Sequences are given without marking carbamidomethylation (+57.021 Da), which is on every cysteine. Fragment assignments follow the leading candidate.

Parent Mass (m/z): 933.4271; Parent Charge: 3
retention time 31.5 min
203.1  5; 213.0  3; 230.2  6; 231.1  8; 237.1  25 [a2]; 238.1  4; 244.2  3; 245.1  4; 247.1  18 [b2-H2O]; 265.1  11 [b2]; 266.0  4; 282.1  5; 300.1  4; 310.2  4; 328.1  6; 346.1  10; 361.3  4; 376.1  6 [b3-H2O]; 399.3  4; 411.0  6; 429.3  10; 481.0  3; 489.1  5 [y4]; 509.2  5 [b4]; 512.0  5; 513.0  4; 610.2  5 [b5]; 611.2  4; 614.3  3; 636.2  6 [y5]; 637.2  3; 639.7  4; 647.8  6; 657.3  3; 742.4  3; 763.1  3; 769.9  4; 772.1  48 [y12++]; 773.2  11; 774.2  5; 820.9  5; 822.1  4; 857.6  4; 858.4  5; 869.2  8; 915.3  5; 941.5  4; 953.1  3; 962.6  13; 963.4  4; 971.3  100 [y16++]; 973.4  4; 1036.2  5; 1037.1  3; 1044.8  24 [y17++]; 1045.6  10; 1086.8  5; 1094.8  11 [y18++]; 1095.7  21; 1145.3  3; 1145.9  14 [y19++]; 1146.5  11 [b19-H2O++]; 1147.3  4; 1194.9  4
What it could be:
1. YTEDTTFPEGDLRNEQEHFKGER, probability 99%
Molecular formula: C120H176N34O44 | Error: +0.5 ppm | Cleavages seen: 8 of 22 | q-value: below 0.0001 | Protein: Aldo-keto reductase IolS (iolS, P46336) | Protein positions: 215-237 | Measured neutral mass: 2797.259 Da | Order not shown by the fragments: Y1-T2, E3-D4, P8-D11, L12-H18, K20-R23

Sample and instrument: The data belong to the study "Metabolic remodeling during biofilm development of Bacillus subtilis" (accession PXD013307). The sample was taken from Bacillus subtilis subsp. subtilis NCIB 3610 = ATCC 6051 = DSM 10. Sample conditions: strain: NCIB 3610; material: pellicle biofilm cells; time: 32 h. Proteolytic enzyme: trypsin. Fragment ions were generated by HCD. Fragment m/z values are accurate only to about 0.5.